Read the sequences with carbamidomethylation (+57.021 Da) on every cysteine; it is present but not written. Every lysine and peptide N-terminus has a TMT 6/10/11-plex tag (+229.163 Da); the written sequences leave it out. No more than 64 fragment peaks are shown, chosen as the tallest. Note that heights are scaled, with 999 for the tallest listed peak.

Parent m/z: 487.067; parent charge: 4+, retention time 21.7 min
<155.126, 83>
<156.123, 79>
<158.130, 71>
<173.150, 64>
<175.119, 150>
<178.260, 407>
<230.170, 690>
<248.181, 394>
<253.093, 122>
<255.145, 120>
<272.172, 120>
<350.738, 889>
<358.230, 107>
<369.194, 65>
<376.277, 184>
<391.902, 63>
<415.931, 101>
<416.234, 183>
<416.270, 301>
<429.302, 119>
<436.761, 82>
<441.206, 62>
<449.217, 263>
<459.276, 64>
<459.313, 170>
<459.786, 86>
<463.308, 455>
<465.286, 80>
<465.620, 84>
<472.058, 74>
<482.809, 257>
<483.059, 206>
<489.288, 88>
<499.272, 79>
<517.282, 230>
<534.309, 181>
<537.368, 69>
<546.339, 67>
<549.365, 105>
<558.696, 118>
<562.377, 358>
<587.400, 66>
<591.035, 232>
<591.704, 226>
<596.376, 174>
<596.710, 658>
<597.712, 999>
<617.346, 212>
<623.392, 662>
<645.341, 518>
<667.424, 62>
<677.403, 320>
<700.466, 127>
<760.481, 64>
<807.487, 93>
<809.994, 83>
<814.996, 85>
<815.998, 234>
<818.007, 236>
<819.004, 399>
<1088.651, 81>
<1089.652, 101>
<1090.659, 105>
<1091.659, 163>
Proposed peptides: {"KKEGDAKPR": "85%"}
Modified residues: only the fixed ones
Formula: C75[13C]16H157N19[15N]4O22
Calculated monoisotopic mass: 1944.2292 Da
Bond coverage: 4 of 8
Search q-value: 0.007
Source protein: LRP chaperone MESD (Mesd, G3I9P1)
Organism: Cricetulus griseus
Observed mass: 1944.239 Da
Matched peaks: 350.738 y_4^2; 230.170 whole tag; 623.392 b_5^2; 482.809 precursor-17^4; 483.059 precursor-17^4 isotope; 175.119 y_1; 700.466 y_4; 255.145 y_2-17; 272.172 y_2; 558.696 b_7^3; 415.931 b_5^3; 436.761 y_6^2; 537.368 b_3^2
Probably mixed in: GETQHDVSK (3+), giving 376.277 y_1; 416.234 b_2; 463.308 y_2; 517.282 b_3; 562.377 y_3; 645.341 b_4; 677.403 y_4

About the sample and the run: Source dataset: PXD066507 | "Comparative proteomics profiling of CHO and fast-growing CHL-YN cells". The biological material was derived from Cricetulus griseus. Recorded for this sample: tmt channels: CHO-K1-IgG cells, CHL-YN-IgG cells, lung tissue (triplicates); fraction: 24. Proteins were cut into peptides with trypsin. The mass spectrometer used was Orbitrap Fusion Lumos, with HCD as the fragmentation method.